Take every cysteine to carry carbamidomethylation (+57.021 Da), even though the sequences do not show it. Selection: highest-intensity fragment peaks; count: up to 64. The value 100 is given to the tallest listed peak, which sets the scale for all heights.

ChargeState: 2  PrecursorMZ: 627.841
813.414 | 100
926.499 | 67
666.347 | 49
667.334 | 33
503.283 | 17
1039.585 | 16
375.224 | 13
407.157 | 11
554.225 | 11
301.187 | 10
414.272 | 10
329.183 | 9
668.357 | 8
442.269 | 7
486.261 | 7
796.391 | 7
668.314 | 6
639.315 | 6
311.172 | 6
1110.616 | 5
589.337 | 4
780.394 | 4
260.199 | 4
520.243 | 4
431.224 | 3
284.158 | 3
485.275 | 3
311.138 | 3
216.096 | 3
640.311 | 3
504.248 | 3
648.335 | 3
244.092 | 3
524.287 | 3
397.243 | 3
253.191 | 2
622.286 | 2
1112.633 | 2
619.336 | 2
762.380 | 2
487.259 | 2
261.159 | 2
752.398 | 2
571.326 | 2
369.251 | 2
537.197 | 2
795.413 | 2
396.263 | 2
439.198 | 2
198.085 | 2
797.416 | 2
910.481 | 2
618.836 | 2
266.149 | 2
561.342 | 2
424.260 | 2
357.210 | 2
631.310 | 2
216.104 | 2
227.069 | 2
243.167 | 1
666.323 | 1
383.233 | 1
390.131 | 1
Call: GSALLFYQDLK - 65% or GSAILFYQDLK - 30%
Precursor neutral mass: 1253.667 Da
Peaks accounted for for the leading candidate: 198.085 -> b3-18, 216.096 -> b3, 243.167 -> y2-17, 244.092 -> int QD, 260.199 -> y2, 261.159 -> int LF, 301.187 -> a4, 311.138 -> int FY, 311.172 -> b4-18, 329.183 -> b4, 357.210 -> y3-18, 375.224 -> y3, 407.157 -> int YQD, 414.272 -> a5, 424.260 -> b5-18, 439.198 -> int FYQ, 442.269 -> b5, 485.275 -> y4-18, 486.261 -> y4-17, 503.283 -> y4, 520.243 -> int YQDL, 554.225 -> int FYQD, 561.342 -> a6, 571.326 -> b6-18, 589.337 -> b6, 618.836 -> precursor-18^2, 619.336 -> precursor-18^2 M+1, 648.335 -> y5-18, 666.347 -> y5, 752.398 -> b7, 795.413 -> y6-18, 796.391 -> y6-17, 813.414 -> y6, 926.499 -> y7, 1039.585 -> y8, 1110.616 -> y9

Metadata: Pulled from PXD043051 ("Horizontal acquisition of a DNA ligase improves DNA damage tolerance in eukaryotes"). This one is from Adineta vaga. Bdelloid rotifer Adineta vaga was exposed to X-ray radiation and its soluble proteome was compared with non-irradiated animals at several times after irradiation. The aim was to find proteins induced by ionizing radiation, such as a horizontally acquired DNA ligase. Sample conditions: material: whole animal soluble protein extract. The proteins were cleaved with trypsin. Spectra were acquired on timsTOF Pro.